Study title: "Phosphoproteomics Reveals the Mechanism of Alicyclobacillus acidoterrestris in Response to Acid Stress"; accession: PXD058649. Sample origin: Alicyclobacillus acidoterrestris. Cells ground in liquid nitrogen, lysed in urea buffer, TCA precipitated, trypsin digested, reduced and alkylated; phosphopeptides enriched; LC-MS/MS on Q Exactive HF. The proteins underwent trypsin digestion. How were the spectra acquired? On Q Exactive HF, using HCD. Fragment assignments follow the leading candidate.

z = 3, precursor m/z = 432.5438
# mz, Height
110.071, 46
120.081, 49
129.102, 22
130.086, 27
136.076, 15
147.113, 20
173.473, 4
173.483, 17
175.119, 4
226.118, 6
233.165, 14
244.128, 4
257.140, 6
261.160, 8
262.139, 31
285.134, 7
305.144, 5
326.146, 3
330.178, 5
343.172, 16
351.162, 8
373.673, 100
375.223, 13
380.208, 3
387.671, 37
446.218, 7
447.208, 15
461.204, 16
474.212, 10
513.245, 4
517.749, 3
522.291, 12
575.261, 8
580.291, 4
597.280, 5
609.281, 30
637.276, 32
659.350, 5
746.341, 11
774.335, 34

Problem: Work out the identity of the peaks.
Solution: Imm-H 110.071, Imm-F 120.081, y1-H2O 129.102, y1-NH3 130.086, Imm-Y 136.076, y1 147.113, int FL-CO 233.165, y2-H2O 244.128, int HF-CO 257.140, int FL 261.160, y2 262.139, int HF 285.134, b3-NH3 326.146, y5^2+ 330.178, b3 343.172, y3 375.223, b6^2+ 387.671, a4 446.218, b7^2+ 461.204, b4 474.212, int HFLD 513.245, b8^2+ 517.749, y4 522.291, b9^2+ 575.261, a5 609.281, b5 637.276, y5 659.350, a6 746.341, b6 774.335

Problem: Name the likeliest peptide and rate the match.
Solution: {"GERMYHFLDK": 0.99}

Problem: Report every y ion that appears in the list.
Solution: y1, y2, y3, y4 and y5.

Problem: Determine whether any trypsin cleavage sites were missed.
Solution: It contains 1, located after R3.

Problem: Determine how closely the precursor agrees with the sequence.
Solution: The expected m/z is 432.5449, making the error -2.5 ppm.

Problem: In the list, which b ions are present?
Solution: b3, b4, b5, b6, b7, b8 and b9.